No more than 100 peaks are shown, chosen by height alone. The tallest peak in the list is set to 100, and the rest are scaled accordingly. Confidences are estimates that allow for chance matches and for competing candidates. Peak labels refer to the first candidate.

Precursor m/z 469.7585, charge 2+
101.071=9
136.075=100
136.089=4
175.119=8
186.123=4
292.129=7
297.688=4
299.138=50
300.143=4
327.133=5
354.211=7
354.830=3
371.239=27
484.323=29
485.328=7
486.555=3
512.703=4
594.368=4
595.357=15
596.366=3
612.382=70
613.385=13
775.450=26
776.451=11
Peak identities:
| m/z | ion |
|---|---|
| 101.071 | imm(Q) |
| 136.075 | imm(Y) |
| 175.119 | y1 |
| 292.129 | int(YQ) |
| 299.138 | a2 |
| 300.143 | a2 iso1 |
| 327.133 | b2 |
| 354.211 | y3-NH3 |
| 371.239 | y3 |
| 484.323 | y4 |
| 485.328 | y4 iso1 |
| 595.357 | y5-NH3 |
| 596.366 | y5-NH3 iso1 |
| 612.382 | y5 |
| 613.385 | y5 iso1 |
| 775.450 | y6 |
| 776.451 | y6 iso1 |
Top hit: YYQLPVR, probability 0.65; or YYQIPVR, probability 0.30
Precursor neutral mass: 937.502 Da

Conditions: The sample was prepared from Eubacterium maltosivorans. Digestion was done with trypsin. Instrument used: Orbitrap Exploris 480. Fragmentation used: HCD.